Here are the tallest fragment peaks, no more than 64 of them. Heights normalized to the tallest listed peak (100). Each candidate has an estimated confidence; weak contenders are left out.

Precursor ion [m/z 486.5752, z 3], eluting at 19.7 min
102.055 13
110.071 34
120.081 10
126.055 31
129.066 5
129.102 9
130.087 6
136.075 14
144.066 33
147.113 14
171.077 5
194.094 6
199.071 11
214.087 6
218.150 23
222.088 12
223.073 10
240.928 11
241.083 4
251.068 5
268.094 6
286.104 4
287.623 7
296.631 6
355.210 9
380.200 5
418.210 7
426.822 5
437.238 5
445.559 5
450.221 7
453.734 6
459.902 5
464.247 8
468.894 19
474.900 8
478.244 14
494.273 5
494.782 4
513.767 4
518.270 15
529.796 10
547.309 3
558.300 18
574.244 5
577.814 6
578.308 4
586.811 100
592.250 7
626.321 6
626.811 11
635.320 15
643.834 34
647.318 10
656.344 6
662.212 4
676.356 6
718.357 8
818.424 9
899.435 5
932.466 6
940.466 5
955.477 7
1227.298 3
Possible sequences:
#1 [Acetyl]-ENGGARLAEYHAK	99%
Monoisotopic mass: 1456.7059 Da
Precursor error: -1.5 ppm
Explained intensity: 57%
Bond coverage: 11 of 12
Precursor neutral mass: 1456.704 Da
Fragment ions: {"102.055": "E immonium", "110.071": "H immonium", "129.066": "internal-GA", "129.102": "y1-H2O", "130.087": "y1-NH3", "136.075": "Y immonium", "144.066": "a1", "147.113": "y1", "218.150": "y2", "268.094": "b2-H2O", "286.104": "b2", "355.210": "y3", "494.273": "y8^2+", "518.270": "y4", "529.796": "y9^2+", "558.300": "y10^2+", "577.814": "y11-H2O^2+", "578.308": "y11-NH3^2+", "586.811": "y11^2+", "635.320": "y12-NH3^2+", "643.834": "y12^2+", "647.318": "y5", "718.357": "y6", "940.466": "b9"}

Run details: The sample was prepared from Homo sapiens. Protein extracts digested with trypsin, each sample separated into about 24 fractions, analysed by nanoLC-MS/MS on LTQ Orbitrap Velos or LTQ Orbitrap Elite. Protease for the digest: trypsin. Precursor fragmentation: HCD.